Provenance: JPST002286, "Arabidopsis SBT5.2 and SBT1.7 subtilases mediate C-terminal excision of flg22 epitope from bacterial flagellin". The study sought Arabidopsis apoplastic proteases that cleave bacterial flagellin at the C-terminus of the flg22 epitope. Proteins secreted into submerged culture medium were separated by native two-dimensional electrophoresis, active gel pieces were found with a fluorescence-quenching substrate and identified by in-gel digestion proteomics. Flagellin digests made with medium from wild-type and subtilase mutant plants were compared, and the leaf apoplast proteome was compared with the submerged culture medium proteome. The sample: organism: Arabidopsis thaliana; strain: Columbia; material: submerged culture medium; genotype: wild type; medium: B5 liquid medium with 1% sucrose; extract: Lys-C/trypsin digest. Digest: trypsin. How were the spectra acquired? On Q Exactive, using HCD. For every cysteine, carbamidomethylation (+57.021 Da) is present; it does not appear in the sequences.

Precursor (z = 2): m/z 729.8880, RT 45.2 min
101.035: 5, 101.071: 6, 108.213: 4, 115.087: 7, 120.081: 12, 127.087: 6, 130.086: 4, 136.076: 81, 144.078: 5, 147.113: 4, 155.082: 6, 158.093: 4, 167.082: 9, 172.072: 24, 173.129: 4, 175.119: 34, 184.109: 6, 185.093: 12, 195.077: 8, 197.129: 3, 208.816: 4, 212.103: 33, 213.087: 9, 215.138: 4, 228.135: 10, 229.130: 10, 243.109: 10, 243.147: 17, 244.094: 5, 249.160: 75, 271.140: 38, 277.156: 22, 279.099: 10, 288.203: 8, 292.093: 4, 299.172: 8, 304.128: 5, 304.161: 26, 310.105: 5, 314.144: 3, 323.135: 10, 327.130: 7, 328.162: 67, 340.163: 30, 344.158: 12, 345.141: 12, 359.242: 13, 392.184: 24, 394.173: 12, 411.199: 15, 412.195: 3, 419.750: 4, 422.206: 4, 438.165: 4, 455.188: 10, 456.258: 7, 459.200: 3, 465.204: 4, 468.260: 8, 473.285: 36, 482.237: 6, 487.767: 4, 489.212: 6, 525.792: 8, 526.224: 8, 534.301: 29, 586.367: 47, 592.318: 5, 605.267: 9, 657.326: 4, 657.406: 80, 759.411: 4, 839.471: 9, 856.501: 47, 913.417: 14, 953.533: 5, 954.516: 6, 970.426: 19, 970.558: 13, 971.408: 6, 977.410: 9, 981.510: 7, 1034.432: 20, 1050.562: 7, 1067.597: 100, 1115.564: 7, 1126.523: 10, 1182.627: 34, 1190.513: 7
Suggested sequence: LYDPNQAALNALR (prob. 99%)
Modifications: none; Calculated mass: 1457.7627 Da; Explained intensity: 64%; Bond coverage: 9 of 12; Measured neutral mass: 1457.761 Da; Residues whose order the peaks leave open: L1-Y2, P4-N5, Q6-A7
Peak assignments: y1+ +R (175.119), y2+ +L (288.203), y3+ +A (359.242), y4+ +N (473.285), y5+ +L (586.367), y6+ +A (657.406), y8+ +QA (856.501), y10+ +PN (1067.597), y10++ (534.301), y11+ +D (1182.627), b2+ +LY (277.156), b3+ +D (392.184), y1-NH3+ (158.093), y4-NH3+ (456.258), y8-NH3+ (839.471), y10-NH3+ (1050.562), y10-NH3++ (525.792), a2+ (249.160), int PN-CO (184.109), int DP-CO (185.093), int PN (212.103), int DP (213.087), int LN (228.135), int NQ (243.109), int QAA (271.140), int YD (279.099), int ALN (299.172), int DPN (327.130), int PNQ (340.163), int PNQA (411.199), int DPNQ (455.188), int PNQAA (482.237), Imm-Q (101.071), Imm-Y (136.076)